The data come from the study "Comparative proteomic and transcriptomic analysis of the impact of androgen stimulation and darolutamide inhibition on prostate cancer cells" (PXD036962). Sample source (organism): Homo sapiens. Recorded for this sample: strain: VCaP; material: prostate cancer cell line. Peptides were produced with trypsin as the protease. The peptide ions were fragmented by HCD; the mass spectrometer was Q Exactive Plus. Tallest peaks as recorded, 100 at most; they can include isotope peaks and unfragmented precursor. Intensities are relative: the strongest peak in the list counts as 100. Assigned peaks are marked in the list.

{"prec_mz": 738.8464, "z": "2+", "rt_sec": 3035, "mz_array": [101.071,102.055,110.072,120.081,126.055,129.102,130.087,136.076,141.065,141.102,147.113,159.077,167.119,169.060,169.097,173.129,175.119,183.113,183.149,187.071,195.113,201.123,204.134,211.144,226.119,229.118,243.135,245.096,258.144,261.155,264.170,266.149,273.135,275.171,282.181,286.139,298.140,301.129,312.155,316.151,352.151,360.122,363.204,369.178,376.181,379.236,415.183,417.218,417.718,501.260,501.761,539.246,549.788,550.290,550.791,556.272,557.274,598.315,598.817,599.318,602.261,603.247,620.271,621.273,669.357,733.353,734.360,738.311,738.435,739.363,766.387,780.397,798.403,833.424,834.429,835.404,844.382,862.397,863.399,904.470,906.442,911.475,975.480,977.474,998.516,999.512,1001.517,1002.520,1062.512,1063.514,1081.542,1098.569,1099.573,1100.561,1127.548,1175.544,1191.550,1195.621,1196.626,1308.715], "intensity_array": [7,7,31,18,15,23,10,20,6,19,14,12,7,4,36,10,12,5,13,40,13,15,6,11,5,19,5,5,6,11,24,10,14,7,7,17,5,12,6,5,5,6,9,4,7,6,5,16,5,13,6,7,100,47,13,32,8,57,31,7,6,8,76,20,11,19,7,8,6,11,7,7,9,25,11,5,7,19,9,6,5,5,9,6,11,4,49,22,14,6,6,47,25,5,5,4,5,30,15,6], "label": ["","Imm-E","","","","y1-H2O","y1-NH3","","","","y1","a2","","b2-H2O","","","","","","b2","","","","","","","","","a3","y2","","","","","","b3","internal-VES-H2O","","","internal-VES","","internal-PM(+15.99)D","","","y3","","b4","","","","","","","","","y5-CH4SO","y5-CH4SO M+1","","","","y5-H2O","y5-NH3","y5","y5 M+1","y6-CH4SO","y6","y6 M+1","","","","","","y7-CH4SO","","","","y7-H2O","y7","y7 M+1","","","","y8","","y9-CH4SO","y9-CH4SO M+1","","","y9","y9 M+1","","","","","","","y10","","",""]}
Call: GEVESIELPM(+15.99)DNK
Assignment confidence: near certain
Mods: oxidation on M10
Error: -2.1 ppm
Explained intensity: 31%
Bond coverage: 10 of 12
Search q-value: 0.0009
From protein: Heterogeneous nuclear ribonucleoprotein D0 (HNRNPD, Q14103)
Location: 206-218
Measured neutral mass: 1475.678 Da
Termini: one end was not made by the enzyme
Residues whose order the peaks leave open: G1-E2, P9-M10